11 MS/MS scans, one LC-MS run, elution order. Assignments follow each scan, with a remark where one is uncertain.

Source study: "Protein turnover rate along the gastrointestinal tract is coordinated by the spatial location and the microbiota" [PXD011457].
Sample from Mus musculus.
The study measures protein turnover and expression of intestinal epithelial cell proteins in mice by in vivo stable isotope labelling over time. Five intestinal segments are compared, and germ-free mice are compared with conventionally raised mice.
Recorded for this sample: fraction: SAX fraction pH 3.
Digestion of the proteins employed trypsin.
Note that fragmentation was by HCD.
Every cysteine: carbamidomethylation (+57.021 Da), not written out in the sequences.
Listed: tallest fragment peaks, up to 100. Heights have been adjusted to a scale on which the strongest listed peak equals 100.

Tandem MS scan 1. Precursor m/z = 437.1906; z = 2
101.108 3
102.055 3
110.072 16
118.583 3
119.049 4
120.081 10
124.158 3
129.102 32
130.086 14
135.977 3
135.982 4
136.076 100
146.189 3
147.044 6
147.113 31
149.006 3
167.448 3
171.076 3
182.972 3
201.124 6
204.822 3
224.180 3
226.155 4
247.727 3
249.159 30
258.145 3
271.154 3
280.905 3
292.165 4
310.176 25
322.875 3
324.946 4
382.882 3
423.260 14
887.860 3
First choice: no confident match

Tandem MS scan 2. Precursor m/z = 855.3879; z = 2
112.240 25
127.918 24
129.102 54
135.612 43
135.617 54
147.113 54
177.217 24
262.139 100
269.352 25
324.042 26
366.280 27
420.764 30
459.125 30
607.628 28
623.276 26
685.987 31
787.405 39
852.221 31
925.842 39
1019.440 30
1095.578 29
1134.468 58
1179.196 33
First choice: DTMARSEDLDNSIDK
Probability correct: 90%
Explained peaks:
m/z 129.102: y1-H2O
m/z 147.113: y1
m/z 262.139: y2
m/z 1019.440: b9
m/z 1134.468: b10

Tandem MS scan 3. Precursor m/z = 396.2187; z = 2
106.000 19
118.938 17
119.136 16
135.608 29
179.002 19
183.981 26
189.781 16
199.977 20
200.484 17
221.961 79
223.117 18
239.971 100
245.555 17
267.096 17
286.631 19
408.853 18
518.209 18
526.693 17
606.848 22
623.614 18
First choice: none found

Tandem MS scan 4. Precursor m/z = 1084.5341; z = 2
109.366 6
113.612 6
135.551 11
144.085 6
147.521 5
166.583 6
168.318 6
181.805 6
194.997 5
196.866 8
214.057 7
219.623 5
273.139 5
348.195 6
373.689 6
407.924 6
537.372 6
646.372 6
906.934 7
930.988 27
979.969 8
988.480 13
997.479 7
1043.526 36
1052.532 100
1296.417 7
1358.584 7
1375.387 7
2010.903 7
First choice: no confident match

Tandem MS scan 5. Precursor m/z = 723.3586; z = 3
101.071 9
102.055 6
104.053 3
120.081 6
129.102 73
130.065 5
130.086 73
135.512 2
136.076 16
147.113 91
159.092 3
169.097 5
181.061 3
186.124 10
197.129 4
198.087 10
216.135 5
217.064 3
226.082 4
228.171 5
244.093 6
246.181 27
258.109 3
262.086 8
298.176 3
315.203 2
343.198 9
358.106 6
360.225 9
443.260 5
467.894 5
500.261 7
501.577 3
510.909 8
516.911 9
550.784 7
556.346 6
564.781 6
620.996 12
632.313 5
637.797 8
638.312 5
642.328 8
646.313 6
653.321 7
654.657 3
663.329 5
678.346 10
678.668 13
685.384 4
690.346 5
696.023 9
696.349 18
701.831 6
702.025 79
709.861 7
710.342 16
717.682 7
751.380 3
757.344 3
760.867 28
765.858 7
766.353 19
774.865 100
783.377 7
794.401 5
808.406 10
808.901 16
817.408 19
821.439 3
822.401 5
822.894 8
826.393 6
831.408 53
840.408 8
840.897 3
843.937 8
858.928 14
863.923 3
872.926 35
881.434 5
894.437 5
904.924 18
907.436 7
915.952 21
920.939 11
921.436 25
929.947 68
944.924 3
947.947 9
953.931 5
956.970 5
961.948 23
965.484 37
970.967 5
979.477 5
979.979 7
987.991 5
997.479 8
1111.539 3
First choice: QDMARQLREYQELM(ox)NVK
Probability correct: 99%
Explained peaks:
m/z 101.071: a1
m/z 102.055: immonium E
m/z 104.053: immonium M
m/z 129.102: y1-H2O
m/z 130.086: y1-NH3
m/z 136.076: immonium Y
m/z 147.113: y1
m/z 226.082: b2-H2O
m/z 228.171: y2-H2O
m/z 244.093: b2
m/z 246.181: y2
m/z 258.109: internal QE
m/z 262.086: internal M(ox)N
m/z 343.198: y3-NH3
m/z 358.106: b3-NH3
m/z 360.225: y3
m/z 443.260: y4-CH4SO
m/z 500.261: b8++
m/z 556.346: y5-CH4SO
m/z 564.781: b9++
m/z 637.797: b10-NH3++
m/z 642.328: y15+++
m/z 646.313: b10++
m/z 663.329: y10++
m/z 685.384: y6-CH4SO
m/z 701.831: b11-NH3++
m/z 702.025: parent-CH4SO+++
m/z 710.342: b11++
m/z 717.682: parent-NH3+++
m/z 765.858: b12-H2O++
m/z 766.353: b12-NH3++
m/z 774.865: b12++
m/z 822.401: b13-H2O++
m/z 822.894: b13-NH3++
m/z 826.393: b7-NH3
m/z 831.408: b13++
m/z 904.924: b14++
m/z 961.948: b15++
m/z 1111.539: b9-NH3

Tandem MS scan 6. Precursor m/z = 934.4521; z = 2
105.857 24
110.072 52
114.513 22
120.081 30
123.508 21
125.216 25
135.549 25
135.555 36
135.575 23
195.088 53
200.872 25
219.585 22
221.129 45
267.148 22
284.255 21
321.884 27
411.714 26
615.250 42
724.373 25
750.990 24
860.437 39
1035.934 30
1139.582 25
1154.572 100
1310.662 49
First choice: TFDGHGVFFANGERWK
Probability correct: 85%
Explained peaks:
m/z 110.072: immonium H
m/z 120.081: immonium F
m/z 195.088: internal GH
m/z 221.129: a2
m/z 615.250: b6
m/z 860.437: y7
m/z 1154.572: y9
m/z 1310.662: y11

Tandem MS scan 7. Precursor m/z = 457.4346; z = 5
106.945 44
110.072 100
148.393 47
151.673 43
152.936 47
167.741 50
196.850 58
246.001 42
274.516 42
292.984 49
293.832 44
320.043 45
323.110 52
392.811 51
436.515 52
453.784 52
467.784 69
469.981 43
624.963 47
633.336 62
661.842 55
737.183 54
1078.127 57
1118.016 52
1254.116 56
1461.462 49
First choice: no confident match

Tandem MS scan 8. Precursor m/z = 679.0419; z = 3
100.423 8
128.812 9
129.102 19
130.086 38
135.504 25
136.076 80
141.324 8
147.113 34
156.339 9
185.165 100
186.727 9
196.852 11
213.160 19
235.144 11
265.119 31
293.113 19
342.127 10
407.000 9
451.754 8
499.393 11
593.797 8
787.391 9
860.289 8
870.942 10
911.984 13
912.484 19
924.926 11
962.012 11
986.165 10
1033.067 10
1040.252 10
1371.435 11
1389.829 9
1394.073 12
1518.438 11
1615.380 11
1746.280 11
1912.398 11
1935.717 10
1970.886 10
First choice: no reliable match

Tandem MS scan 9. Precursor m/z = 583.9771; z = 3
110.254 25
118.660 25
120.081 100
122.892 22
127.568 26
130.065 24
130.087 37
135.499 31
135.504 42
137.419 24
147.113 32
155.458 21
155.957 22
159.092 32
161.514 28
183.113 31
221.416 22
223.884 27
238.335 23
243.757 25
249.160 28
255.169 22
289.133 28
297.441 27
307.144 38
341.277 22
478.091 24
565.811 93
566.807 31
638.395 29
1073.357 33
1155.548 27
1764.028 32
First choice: not identified

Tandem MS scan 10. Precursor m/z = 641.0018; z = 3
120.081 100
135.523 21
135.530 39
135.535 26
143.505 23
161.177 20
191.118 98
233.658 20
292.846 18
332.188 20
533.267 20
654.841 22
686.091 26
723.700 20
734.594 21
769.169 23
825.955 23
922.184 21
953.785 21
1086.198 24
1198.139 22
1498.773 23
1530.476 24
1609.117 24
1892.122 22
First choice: no reliable match

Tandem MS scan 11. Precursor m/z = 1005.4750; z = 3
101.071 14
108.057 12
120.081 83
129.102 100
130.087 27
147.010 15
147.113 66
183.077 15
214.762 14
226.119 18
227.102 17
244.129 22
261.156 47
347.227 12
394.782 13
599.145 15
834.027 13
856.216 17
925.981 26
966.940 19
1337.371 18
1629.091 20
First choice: unknown